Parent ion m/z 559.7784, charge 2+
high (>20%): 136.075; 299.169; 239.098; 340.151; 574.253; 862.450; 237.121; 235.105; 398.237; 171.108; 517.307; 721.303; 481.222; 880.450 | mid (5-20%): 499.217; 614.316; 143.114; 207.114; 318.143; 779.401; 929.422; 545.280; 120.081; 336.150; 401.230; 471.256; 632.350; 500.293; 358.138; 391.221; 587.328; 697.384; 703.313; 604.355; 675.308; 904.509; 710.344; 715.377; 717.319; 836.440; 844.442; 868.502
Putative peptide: GLQVFSFTYG (prob. 0.99)
Mods: none
Precursor mass error: -1.9 ppm
Backbone bonds with an ion: 6 of 9
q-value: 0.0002
Residues the ladder does not order: G1-Q3, Y9-G10
Fragment annotation: 136.075 imm Y | 299.169 b(3) | 239.098 y(2) | 340.151 y(3) | 574.253 y(5) | 862.450 b(8)-H2O | 235.105 int(FS) | 398.237 b(4) | 721.303 y(6) | 880.450 b(8) | 499.217 int(SFTY) | 614.316 b(6)-H2O | 779.401 b(7) | 120.081 imm F | 632.350 b(6) | 703.313 y(6)-H2O

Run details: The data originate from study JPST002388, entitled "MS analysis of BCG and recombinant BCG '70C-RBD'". The study checks expression of a recombinant fusion protein (MPB70 C-terminal region with the SARS-CoV-2 spike receptor-binding domain) in Mycobacterium bovis BCG. Culture filtrate and cell lysate of parental BCG and recombinant BCG 70C-RBD were separated by SDS-PAGE, and bands near 40 and 60 kDa were analysed by LC-MS/MS. Sauton medium cultures; culture filtrate and cell lysate separated by SDS-PAGE; 40 and 60 kDa bands excised, reduced, alkylated, in-gel trypsin digestion; nanoLC on TripleTOF 5600+ in data-dependent mode. The digesting enzyme was trypsin. The spectra were recorded on TripleTOF 5600.